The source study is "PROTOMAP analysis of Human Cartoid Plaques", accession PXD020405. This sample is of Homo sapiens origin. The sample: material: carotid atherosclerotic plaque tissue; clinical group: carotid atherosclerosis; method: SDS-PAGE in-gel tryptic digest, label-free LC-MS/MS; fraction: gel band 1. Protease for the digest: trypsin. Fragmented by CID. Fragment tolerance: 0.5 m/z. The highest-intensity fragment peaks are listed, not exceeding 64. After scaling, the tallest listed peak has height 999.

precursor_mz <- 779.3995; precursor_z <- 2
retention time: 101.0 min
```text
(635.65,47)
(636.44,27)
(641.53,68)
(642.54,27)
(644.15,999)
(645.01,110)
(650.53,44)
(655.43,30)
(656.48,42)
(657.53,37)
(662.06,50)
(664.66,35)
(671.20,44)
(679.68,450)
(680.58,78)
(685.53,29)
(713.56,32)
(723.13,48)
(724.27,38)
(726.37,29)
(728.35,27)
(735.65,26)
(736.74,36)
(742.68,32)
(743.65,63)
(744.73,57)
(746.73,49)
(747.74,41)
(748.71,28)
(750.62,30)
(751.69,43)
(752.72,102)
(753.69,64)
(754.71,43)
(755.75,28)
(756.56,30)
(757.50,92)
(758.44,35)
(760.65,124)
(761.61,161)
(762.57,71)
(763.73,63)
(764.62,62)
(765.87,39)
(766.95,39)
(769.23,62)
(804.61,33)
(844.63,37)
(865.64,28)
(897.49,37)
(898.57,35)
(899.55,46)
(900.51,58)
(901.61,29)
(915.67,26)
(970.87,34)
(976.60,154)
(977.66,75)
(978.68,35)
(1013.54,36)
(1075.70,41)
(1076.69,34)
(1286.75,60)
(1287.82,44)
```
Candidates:
1. ISAPNVD[+57.0215]FNLEGPK, 85%
Formula: C69H108N18O23
Calculated monoisotopic mass: 1556.7835 Da
Mass error: +0.6 ppm
Bonds covered: 3 of 13
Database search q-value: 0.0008
Organism: Homo sapiens
Measured neutral mass: 1556.784 Da
Order not fixed by the main ion series: I1-S2, P4-V6, D7-K14
Identified fragments: y8 976.60 | y11^2+ 644.15 | y12^2+ 679.68 | y8 13C 977.66